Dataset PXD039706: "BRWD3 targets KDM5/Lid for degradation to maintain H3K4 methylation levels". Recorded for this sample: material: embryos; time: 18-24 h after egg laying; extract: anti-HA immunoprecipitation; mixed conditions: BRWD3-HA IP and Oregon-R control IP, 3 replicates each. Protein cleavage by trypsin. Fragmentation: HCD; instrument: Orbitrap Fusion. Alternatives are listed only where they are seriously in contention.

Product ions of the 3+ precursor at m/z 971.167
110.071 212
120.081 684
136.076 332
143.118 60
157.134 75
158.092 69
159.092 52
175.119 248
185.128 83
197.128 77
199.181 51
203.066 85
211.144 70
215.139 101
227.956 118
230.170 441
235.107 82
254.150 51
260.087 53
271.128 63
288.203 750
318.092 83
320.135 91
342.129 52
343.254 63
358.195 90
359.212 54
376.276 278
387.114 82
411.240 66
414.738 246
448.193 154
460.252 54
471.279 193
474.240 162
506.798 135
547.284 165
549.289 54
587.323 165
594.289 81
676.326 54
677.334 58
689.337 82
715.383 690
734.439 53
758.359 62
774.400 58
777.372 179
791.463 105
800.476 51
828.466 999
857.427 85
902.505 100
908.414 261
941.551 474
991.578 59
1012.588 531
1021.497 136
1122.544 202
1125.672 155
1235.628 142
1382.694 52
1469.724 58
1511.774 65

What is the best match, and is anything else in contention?
(tmt)-EDLQLIAISDDSFLTLMTESGDLR
Estimated confidence: 0.99

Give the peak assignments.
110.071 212 ?
120.081 684 Imm-F
136.076 332 ?
143.118 60 ?
157.134 75 IA-CO internal
158.092 69 y1-NH3
159.092 52 ?
175.119 248 y1
185.128 83 IA internal
197.128 77 LT-H2O internal
199.181 51 ?
203.066 85 SD internal
211.144 70 ?
215.139 101 LT internal
227.956 118 ?
230.170 441 tag ion
235.107 82 SF internal
254.150 51 ?
260.087 53 SGD internal
271.128 63 ?
288.203 750 y2
318.092 83 SDD internal
320.135 91 ?
342.129 52 ?
343.254 63 ?
358.195 90 ?
359.212 54 b1
376.276 278 ?
387.114 82 ?
411.240 66 ?
414.738 246 ?
448.193 154 ?
460.252 54 y4
471.279 193 ?
474.240 162 b2
506.798 135 ?
547.284 165 y5
549.289 54 ?
587.323 165 b3
594.289 81 ?
676.326 54 y6
677.334 58 ?
689.337 82 ?
715.383 690 b4
734.439 53 ?
758.359 62 ?
774.400 58 ?
777.372 179 y7
791.463 105 ?
800.476 51 a5
828.466 999 b5
857.427 85 ?
902.505 100 ?
908.414 261 y8
941.551 474 b6
991.578 59 ?
1012.588 531 b7
1021.497 136 y9
1122.544 202 y10
1125.672 155 b8
1235.628 142 y11
1382.694 52 y12
1469.724 58 y13
1511.774 65 b12-H2O

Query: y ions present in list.
y1, y2, y4, y5, y6, y7, y8, y9, y10, y11, y12 and y13.

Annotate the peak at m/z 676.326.
m/z 676.326 is due to y6, that is, the last 6 residues (ESGDLR), charge 1+.

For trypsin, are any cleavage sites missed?
No missed cleavages.

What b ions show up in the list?
b1, b2, b3, b4, b5, b6, b7 and b8.